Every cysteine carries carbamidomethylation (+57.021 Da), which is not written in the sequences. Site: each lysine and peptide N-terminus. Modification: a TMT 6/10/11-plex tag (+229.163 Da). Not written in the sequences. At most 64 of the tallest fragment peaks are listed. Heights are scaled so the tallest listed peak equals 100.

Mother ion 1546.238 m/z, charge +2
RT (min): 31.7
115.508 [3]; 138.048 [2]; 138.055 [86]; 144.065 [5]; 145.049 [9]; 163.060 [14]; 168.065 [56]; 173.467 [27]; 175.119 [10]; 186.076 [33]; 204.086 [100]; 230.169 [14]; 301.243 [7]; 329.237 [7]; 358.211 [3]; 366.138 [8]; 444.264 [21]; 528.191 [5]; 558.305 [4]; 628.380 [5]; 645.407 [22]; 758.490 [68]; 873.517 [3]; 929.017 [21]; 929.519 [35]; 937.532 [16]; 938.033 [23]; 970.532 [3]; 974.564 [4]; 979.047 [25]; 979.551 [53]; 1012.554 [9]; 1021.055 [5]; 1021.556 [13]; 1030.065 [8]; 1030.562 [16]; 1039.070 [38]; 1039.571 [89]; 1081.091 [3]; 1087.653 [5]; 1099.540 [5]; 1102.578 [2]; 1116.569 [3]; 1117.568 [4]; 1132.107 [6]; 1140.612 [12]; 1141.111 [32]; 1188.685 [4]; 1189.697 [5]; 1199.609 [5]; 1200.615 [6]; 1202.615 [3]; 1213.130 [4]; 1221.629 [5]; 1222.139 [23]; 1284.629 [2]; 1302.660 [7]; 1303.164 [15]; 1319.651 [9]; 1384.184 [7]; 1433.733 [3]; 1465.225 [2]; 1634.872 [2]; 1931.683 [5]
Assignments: {"ox HexNAc fragment": 138.055, "ox HexNAc fragment": 144.065, "ox HexNAc-2H2O": 168.065, "y1": 175.119, "ox HexNAc-H2O": 186.076, "ox HexNAc": 204.086, "whole tag": 230.169, "a1": 301.243, "b1": 329.237, "internal PLF": 358.211, "ox HexHexNAc": 366.138, "b2": 444.264, "ox Hex2HexNAc": 528.191, "b3": 558.305, "y5-NH3": 628.380, "y5": 645.407, "y6": 758.490, "y7": 873.517, "Y0^2": 937.532, "Y0^2 M+1": 938.033, "y8": 974.564, "Y1^2": 1039.070, "Y1^2 M+1": 1039.571, "y9": 1087.653, "b8-NH3": 1099.540, "b8": 1116.569, "b8 M+1": 1117.568, "Y2^2": 1140.612, "Y2^2 M+1": 1141.111, "y10": 1188.685, "y10 M+1": 1189.697, "Y3^2": 1221.629, "Y3^2 M+1": 1222.139, "Y4^2": 1302.660, "Y4^2 M+1": 1303.164}
Candidate sequences:
* VDN[Glycan:HexNAc2Hex5]QTLTDIPLFLR via the M+1 peak	probable
Modifications: an N-glycan of composition HexNAc2Hex5 on N3
Chemical formula: C128[13C]4H217N22[15N]O60
Intensity explained: 71%
Backbone bonds with an ion: 10 of 13
From protein: Probable alpha/beta-glucosidase agdC (CTHT_0050770, G0SD45)
Position in protein: 795-808
Order not fixed by the main ion series: P10-L13

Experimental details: The sample was prepared from Thermochaetoides thermophila. Sample details: strain: CGMCC 3.17990; material: mycelium; medium: CCM medium; time: 3 days growth; temperature: 30, 50 and 55 °C mixed in one TMT set; fraction: 9. Digestion enzyme: trypsin. Fragment spectra were generated by HCD and measured on Q Exactive Plus.